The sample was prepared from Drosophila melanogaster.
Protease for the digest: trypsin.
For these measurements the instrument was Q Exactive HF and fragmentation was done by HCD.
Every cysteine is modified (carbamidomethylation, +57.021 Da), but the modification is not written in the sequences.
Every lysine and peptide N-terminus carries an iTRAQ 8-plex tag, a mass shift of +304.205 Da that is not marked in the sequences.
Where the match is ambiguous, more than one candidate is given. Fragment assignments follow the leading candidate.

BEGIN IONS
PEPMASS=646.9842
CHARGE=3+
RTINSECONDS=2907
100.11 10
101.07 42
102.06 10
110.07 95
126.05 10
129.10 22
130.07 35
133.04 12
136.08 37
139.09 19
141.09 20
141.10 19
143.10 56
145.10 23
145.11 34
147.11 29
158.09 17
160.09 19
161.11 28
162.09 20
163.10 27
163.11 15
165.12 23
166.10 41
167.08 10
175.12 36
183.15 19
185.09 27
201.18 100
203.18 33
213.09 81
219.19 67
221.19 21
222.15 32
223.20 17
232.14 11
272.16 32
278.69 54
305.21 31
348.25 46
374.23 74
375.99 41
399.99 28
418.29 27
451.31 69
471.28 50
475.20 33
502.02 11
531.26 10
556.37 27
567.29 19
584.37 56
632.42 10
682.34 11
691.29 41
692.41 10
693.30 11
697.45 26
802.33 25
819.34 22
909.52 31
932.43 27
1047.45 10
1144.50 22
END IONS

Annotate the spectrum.
175.12 = y1 +R; 232.14 = y2 +G; 531.26 = y5 +NNA; 691.29 = y6 +C; 819.34 = y7 +Q; 932.43 = y8 +L; 1047.45 = y9 +D; 1144.50 = y10 +P; 682.34 = b3 +S(ph)PI; 158.09 = y1-NH3; 802.33 = y7-NH3; 471.28 = b2-H3PO4; 584.37 = b3-H3PO4; 697.45 = b4-H3PO4; 909.52 = b6-H3PO4; 101.07 = Imm-Q; 133.04 = Imm-C(cam); 305.21 = tag ion

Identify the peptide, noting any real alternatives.
1. S(ph)PILPDLQCNNAGR	very strong, 99%

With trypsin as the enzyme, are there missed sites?
Zero missed sites.

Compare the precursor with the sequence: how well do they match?
Expected m/z 646.9852; deviation -1.5 ppm.

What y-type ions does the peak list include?
y1, y2, y5, y6, y7, y8, y9 and y10.

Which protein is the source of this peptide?
LD24381p1 (CG9684-RA, N0A2N3), residues 114 to 127 (not unique: other genes encoding it, 1).